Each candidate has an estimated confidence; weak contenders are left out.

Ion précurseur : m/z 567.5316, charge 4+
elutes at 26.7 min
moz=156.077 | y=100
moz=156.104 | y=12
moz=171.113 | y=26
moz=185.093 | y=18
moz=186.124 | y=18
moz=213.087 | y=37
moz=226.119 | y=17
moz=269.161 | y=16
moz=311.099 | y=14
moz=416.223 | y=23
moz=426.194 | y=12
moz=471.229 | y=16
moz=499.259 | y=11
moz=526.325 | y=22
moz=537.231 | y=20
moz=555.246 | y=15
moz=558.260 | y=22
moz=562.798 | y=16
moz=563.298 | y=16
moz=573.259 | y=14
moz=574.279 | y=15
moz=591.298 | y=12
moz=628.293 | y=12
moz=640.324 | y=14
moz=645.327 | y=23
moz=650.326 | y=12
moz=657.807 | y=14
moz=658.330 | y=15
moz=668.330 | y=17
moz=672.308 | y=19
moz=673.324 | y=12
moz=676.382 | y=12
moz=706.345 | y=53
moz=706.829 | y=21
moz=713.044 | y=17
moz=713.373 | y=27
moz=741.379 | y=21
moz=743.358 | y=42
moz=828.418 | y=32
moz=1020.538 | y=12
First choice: AVEGKEELPDENKSLEETLH
Match confidence: very high, 99%
Formula: C96H155N25O38
Error: +0.4 ppm
Share of listed intensity explained: 49%
Bond coverage: 9 of 19
Species: Homo sapiens
Neutral mass: 2266.097 Da
Order not shown by the fragments: A1-V2, E3-E7, D10-K13, E16-T18
What each peak is:
156.077 y1
269.161 y2
628.293 y5
741.379 y6
828.418 y7
657.807 y11++
706.345 y12++
471.229 y12+++
171.113 b2
743.358 b7
591.298 y10-H2O++
185.093 int(PD-CO)
186.124 int(GK)
213.087 int(PD)

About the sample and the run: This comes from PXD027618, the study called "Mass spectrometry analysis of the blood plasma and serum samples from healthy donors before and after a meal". The sample under study is from Homo sapiens. Healthy donors gave serum before a meal and 3, 5, 7 and 9 h after a meal to follow how microbiota-derived (non-human) peptides in the bloodstream change over time after food intake. Serum peptidomes were searched against a combined human and human-microbiota protein database. Sample details: material: blood serum; clinical group: healthy; extract: endogenous peptides (below 10 kDa ultrafiltrate, C18 desalted). Was there a digestion step? No, the peptides were measured without protease treatment. Note that the instrument was Q Exactive HF.